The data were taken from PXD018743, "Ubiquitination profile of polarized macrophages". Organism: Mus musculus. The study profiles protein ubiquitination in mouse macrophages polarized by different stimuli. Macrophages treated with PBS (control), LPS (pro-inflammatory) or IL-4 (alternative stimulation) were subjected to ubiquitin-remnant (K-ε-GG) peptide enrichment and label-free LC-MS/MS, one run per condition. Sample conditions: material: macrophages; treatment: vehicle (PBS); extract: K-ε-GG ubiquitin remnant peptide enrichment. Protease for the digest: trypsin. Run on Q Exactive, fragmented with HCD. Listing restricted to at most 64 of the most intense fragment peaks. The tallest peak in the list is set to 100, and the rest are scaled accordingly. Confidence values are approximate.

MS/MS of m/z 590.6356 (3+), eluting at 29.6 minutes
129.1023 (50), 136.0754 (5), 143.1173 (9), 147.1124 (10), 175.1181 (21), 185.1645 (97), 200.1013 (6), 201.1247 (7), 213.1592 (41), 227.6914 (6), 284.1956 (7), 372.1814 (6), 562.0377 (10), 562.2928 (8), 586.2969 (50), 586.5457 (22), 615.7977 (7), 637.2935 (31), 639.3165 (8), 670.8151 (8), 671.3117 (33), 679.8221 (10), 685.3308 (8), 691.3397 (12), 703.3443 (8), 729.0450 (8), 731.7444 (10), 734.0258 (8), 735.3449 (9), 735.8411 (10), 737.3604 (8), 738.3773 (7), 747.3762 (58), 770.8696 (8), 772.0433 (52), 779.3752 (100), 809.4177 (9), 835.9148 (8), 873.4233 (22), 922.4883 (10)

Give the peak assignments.
175.1181 y1
637.2935 y5
873.4233 y7
615.7977 y9^2
679.8221 y10^2
779.3752 y12^2
835.9148 y13^2
213.1592 b2
284.1956 b3
670.8151 y10-18^2
671.3117 y10-17^2
735.3449 y11-17^2
747.3762 y12-64^2
185.1645 a2
200.1013 int. AQ
201.1247 int. SL
735.8411 y11-17^2 iso1

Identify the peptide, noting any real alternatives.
{"VIAQQK(gg)DHVSLM(ox)DR": 0.99}